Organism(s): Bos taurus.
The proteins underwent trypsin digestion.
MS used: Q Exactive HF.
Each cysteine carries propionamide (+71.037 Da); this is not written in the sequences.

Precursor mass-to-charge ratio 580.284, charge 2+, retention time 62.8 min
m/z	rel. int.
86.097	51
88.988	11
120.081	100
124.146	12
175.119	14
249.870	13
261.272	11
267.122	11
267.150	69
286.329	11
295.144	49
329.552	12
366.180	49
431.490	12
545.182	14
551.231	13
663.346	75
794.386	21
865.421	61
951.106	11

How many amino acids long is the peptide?
The peptide is 9 residues long.

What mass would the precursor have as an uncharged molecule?
First m/z − 1.00728, then × 2: 1158.553 Da.

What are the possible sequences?
- FFAMPYVER - 99%

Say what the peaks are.
  120.081 F immonium
  175.119 y1
  267.150 a2
  295.144 b2
  366.180 b3
  663.346 y5
  794.386 y6
  865.421 y7

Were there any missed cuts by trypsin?
Zero missed sites.

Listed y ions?
y1, y5, y6 and y7.